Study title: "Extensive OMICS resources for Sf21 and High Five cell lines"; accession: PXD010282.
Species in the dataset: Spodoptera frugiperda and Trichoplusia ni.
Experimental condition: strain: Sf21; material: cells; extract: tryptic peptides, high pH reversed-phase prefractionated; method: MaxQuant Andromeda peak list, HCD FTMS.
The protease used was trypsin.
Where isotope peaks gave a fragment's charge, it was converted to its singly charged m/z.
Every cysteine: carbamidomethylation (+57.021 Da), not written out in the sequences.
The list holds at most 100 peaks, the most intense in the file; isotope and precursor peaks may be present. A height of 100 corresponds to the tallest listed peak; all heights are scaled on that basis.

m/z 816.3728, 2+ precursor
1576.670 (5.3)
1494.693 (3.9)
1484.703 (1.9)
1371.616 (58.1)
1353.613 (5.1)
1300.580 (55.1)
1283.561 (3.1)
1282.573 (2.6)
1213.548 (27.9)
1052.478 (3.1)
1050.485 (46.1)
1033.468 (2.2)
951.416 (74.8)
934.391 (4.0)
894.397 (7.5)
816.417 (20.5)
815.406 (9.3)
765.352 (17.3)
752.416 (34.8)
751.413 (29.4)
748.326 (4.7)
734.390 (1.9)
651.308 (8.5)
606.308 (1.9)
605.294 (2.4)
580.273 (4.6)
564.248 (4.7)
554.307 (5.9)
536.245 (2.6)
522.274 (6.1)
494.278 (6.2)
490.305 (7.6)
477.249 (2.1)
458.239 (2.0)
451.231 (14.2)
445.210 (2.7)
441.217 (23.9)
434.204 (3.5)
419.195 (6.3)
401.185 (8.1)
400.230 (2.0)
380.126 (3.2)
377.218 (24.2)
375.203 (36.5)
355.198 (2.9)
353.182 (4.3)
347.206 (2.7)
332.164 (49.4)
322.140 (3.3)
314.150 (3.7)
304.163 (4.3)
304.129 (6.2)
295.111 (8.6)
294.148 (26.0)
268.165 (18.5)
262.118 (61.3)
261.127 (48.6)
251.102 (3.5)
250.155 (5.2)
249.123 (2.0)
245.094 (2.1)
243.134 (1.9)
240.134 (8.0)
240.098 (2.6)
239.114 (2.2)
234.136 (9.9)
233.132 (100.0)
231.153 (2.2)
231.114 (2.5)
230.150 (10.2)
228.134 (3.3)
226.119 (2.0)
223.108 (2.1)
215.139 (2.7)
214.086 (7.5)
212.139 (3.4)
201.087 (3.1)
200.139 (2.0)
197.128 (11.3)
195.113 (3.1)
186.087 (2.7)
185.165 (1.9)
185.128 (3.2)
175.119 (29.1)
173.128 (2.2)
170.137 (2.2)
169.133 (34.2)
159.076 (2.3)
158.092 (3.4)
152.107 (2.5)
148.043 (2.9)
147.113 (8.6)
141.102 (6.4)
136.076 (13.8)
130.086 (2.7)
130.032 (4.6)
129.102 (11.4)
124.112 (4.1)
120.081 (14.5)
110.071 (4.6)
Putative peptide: M[Oxidation]IASYVGENAEFER (prob. 99%)
PTMs: oxidation on M1 | Calculated mass: 1630.7297 Da | Mass error: +0.8 ppm | Matched intensity: 59% | Backbone bonds with an ion: 13 of 13 | Taxon: Spodoptera frugiperda | Order not shown by the fragments: none
Identified fragments: 120.081 [imm F]; 136.076 [imm Y]; 158.092 [y1-NH3]; 159.076 [int(AS)]; 175.119 [y1]; 185.128 [int(IA)]; 186.087 [int(NA)]; 197.128 [b2-CH4SO]; 201.087 [int(AE)]; 223.108 [int(SY-CO)]; 233.132 [a2]; 234.136 [a2 M+1]; 251.102 [int(SY)]; 261.127 [b2]; 268.165 [b3-CH4SO]; 304.129 [int(ASY-H2O)]; 304.163 [y2]; 314.150 [b3-H2O]; 322.140 [int(ASY)]; 332.164 [b3]; 355.198 [b4-CH4SO]; 401.185 [b4-H2O]; 419.195 [b4]; 434.204 [y3-NH3]; 451.231 [y3]; 564.248 [b5-H2O]; 580.273 [y4]; 651.308 [y5]; 748.326 [y6-NH3]; 765.352 [y6]; 894.397 [y7]; 934.391 [y8-NH3]; 951.416 [y8]; 1033.468 [y9-NH3]; 1050.485 [y9]; 1052.478 [b10]; 1213.548 [y10]; 1282.573 [y11-H2O]; 1283.561 [y11-NH3]; 1300.580 [y11]; 1353.613 [y12-H2O]; 1371.616 [y12]; 1484.703 [y13]